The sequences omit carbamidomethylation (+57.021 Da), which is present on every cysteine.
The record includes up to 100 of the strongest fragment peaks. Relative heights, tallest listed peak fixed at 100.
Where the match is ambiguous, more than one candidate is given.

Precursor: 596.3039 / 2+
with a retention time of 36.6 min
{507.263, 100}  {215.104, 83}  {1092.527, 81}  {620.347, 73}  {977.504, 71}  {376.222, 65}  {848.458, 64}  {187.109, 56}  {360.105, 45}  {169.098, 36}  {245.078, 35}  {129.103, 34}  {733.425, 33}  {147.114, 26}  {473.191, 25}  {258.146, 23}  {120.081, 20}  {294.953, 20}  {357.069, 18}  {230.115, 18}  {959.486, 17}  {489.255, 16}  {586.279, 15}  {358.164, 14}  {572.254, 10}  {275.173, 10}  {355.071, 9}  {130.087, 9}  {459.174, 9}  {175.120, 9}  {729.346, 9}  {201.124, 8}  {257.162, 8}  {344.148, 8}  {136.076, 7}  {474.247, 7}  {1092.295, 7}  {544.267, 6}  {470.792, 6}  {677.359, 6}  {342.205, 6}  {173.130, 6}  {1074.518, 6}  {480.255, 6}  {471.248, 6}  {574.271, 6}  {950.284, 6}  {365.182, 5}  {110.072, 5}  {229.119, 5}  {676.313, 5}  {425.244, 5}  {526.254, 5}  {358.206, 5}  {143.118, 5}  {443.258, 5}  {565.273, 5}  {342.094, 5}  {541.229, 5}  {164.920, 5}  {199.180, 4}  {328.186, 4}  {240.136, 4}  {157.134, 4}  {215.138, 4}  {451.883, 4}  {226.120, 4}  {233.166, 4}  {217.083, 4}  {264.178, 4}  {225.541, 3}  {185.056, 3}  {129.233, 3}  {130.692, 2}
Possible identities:
1. VDQ(+0.98)DLIMTQK: 99%
Elemental formula: C50H86N12O19S
Precursor mass error: +6.7 ppm
Cleavages seen: 9 of 9
Protein: Fatty-acid amide hydrolase 2 (FAAH2, Q6GMR7)
Residues: 322-331
Neutral mass: 1190.593 Da
What each peak is:
| m/z | ion |
|---|---|
| 147.114 | y1+ |
| 275.173 | y2+ |
| 376.222 | y3+ |
| 507.263 | y4+ |
| 620.347 | y5+ |
| 733.425 | y6+ |
| 848.458 | y7+ |
| 977.504 | y8+ |
| 489.255 | y8++ |
| 1092.527 | y9+ |
| 215.104 | b2+ |
| 344.148 | b3+ |
| 459.174 | b4+ |
| 572.254 | b5+ |
| 129.103 | y1-H2O+ |
| 130.087 | y1-NH3+ |
| 257.162 | y2-H2O+ |
| 258.146 | y2-NH3+ |
| 959.486 | y8-H2O+ |
| 1074.518 | y9-H2O+ |
| 187.109 | a2+ |
| 544.267 | a5+ |
| 201.124 | int. DL-CO |
| 217.083 | int. DQ(+0.98)-CO |
| 229.119 | int. DL |
| 230.115 | int. TQ |
| 245.078 | int. DQ(+0.98) |
| 342.205 | int. DLI |
| 358.164 | int. Q(+0.98)DL |
| 360.105 | int. DQ(+0.98)D |
| 471.248 | int. Q(+0.98)DLI |
| 473.191 | int. DQ(+0.98)DL |

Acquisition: The material is from Homo sapiens. The proteins had been digested by trypsin. Fragmented using HCD.